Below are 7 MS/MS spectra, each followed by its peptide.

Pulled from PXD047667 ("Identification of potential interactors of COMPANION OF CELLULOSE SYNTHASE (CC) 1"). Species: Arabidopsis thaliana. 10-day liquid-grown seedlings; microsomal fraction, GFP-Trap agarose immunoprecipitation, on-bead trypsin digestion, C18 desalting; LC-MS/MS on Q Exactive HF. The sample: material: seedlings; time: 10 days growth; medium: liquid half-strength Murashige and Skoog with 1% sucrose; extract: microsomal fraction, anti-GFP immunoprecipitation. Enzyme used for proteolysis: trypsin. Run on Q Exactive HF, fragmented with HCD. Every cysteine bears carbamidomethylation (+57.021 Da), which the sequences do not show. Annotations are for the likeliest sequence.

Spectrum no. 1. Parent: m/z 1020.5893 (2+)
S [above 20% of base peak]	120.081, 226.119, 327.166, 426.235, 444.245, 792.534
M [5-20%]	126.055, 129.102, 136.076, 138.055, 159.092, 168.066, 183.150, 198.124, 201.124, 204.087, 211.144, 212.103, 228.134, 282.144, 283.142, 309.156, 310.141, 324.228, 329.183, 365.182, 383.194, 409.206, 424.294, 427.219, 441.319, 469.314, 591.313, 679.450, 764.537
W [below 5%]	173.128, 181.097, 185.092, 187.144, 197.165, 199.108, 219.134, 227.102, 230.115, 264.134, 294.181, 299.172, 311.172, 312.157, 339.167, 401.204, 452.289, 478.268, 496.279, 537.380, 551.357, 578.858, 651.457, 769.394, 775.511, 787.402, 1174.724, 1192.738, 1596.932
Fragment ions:
219.13,y2 +TV
444.25,y4 +PQ
591.31,y5 +F
469.31,b4
679.45,b6 +PI
792.53,b7 +L
1192.74,b11
1596.93,b15
201.12,y2-H2O
329.18,y3-H2O
426.24,y4-H2O
427.22,y4-NH3
452.29,b4-NH3
775.51,b7-NH3
1174.72,b11-H2O
441.32,a4
651.46,a6
764.54,a7
309.16,internal-PQT-H2O
324.23,internal-LPI
327.17,internal-PQT
401.20,internal-PTTT
120.08,imm F
Best match: KLNLPILPTTTIGSFPQTV
Confidence: 90%
Close rivals: none in contention

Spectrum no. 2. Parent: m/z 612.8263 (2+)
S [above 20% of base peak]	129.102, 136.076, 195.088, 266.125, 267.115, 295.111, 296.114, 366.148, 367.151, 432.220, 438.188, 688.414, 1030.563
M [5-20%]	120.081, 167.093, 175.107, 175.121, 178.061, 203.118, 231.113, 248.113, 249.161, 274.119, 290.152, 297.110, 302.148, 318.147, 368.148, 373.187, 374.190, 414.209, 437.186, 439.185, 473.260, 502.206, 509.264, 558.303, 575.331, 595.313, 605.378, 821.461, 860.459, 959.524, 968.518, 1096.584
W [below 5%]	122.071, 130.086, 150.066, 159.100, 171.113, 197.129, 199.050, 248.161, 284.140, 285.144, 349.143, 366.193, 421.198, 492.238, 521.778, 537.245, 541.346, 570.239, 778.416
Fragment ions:
575.33,y5
688.41,y6 +I
860.46,y8 +GD
959.52,y9 +V
1030.56,y10 +A
195.09,b2 +GH
266.13,b3 +A
537.25,b6 +VGD
374.19,b8^2 +IP
558.30,y5-NH3
248.11,b3-H2O
521.78,b11-NH3^2
167.09,a2
120.08,imm F
Best match: GHAVGDIPGVRF
Confidence: 99%
Close rivals: none in contention

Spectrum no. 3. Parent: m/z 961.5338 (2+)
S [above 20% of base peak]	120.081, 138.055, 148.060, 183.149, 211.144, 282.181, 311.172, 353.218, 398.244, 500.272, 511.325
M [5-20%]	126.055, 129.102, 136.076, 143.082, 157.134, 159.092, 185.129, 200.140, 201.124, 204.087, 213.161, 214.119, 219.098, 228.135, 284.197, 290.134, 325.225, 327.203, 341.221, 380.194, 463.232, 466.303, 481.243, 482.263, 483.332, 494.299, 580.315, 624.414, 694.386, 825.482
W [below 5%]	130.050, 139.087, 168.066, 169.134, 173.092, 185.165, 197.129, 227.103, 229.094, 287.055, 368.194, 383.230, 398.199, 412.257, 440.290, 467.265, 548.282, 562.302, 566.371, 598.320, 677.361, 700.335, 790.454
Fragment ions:
148.06,y1 +E
219.10,y2 +A
290.13,y3 +A
500.27,y5 +PI
185.13,b2 +AI
284.20,b3 +V
398.24,b4 +N
511.33,b5 +I
624.41,b6 +I
825.48,b8 +SN
130.05,y1-H2O
482.26,y5-H2O
494.30,b5-NH3
157.13,a2
483.33,a5
282.18,internal-PIA
311.17,internal-NPV
327.20,internal-IVN
341.22,internal-NII
353.22,internal-PIAA
440.29,internal-IVNI
598.32,internal-PVNSTV
Best match: AIVNIISNPVNSTVPIAAE
Confidence: 98%
Close rivals: none in contention

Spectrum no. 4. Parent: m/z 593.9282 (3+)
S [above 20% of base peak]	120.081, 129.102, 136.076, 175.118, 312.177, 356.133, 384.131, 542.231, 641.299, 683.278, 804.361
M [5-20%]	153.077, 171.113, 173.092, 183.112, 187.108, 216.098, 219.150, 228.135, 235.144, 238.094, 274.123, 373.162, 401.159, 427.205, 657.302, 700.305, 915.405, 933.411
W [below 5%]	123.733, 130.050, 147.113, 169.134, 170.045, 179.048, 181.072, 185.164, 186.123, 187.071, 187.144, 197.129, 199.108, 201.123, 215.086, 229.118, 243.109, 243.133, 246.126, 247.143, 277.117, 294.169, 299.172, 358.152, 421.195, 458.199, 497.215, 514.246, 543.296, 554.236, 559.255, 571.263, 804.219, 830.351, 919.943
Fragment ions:
175.12,y1 +R
312.18,y2 +H
427.21,y3 +D
542.23,y4 +D
641.30,y5 +V
804.36,y6 +Y
933.41,y7 +E
181.07,b1 +(+43.01)-H
238.09,b2 +G
401.16,b3 +Y
514.25,b4 +I
571.26,b5 +G
700.31,b6 +E
294.17,y2-H2O
915.41,y7-H2O
458.20,y7-H2O^2
153.08,a1
373.16,a3
171.11,internal-IG
187.07,internal-GE
277.12,internal-EF
120.08,imm F
136.08,imm Y
Best match: (+43.01)-HGYIGEFEYVDDHR
Confidence: 90%
Close rivals: none in contention

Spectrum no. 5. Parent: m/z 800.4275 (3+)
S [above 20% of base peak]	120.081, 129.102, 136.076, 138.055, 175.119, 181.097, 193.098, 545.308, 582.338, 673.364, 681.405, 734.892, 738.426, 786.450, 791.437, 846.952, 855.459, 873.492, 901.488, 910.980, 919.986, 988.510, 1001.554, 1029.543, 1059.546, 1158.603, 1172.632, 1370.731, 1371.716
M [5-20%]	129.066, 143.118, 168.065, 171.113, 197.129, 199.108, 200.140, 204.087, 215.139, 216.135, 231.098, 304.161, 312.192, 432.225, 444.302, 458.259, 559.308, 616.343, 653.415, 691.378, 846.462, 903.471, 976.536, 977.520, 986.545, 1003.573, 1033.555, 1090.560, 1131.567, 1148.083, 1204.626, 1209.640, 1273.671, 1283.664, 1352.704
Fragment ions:
175.12,y1 +R
304.16,y2 +E
432.23,y3 +Q
545.31,y4 +L
616.34,y5 +A
673.36,y6 +G
786.45,y7 +L
988.51,y9 +SD
1059.55,y10 +A
1172.63,y11 +L
1273.67,y12 +T
1370.73,y13 +P
582.34,b6
681.41,b7 +V
738.43,b8 +G
901.49,b9 +Y
1029.54,b10 +Q
1352.70,y13-H2O
1209.64,b12-H2O
855.46,b17-NH3^2
653.42,a7
873.49,a9
1001.55,a10
129.07,internal-GA
143.12,internal-AV-CO
171.11,internal-AV
181.10,internal-PT-H2O
197.13,internal-TL-H2O
199.11,internal-PT
215.14,internal-TL
312.19,internal-PTL
136.08,imm Y
Best match: GRIPSAVGYQPTLASDLGALQER
Confidence: 98%
Close rivals: none in contention

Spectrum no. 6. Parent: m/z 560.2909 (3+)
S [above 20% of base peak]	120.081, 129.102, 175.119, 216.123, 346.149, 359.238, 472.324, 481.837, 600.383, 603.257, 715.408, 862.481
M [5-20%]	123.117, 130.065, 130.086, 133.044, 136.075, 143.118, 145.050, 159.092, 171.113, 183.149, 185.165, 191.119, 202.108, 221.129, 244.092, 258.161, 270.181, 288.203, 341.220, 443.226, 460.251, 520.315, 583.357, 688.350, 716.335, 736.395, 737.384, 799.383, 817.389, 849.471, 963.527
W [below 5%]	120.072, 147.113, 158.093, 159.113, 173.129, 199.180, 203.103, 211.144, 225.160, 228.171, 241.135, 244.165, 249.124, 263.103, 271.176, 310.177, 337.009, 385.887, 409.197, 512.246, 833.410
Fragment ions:
175.12,y1 +R
288.20,y2 +L
359.24,y3 +A
472.32,y4 +L
600.38,y5 +Q
715.41,y6 +D
862.48,y7 +F
963.53,y8 +T
443.23,b5
603.26,b6 +C
716.34,b7 +L
817.39,b8 +T
409.20,b8^2
158.09,y1-NH3
271.18,y2-NH3
583.36,y5-NH3
120.08,b3-H2O^2
799.38,b8-H2O
688.35,a7
221.13,internal-TF-CO
244.09,internal-DQ
249.12,internal-TF
263.10,internal-FD
133.04,imm C(cam)
Best match: KAGGECLTFDQLALR
Confidence: 99%
Close rivals: none in contention

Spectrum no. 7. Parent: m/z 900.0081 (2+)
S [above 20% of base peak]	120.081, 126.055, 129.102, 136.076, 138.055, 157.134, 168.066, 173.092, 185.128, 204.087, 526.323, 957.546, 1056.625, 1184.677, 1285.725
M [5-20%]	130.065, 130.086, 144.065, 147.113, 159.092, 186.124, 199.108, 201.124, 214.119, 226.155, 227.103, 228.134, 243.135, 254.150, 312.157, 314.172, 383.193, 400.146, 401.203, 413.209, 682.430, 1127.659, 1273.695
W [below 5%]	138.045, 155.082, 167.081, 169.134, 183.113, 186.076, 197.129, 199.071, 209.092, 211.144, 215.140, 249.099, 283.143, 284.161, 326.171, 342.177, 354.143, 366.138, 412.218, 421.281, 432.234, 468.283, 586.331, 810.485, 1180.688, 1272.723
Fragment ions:
526.32,y5
682.43,y6 +R
810.49,y7 +Q
957.55,y8 +F
1056.63,y9 +V
1127.66,y10 +A
1184.68,y11 +G
1285.73,y12 +T
185.13,b2 +AL
314.17,b3 +E
401.20,b4 +S
1273.70,b12
201.12,y2-H2O
383.19,b4-H2O
157.13,a2
197.13,internal-LT-H2O
211.14,internal-PL
215.14,internal-LT
228.13,internal-GAV
243.14,internal-LE
421.28,internal-PPLI
432.23,internal-FQR
120.08,imm F
Best match: ALESLTGAVFQRPPLIS
Confidence: 99%
Close rivals: none in contention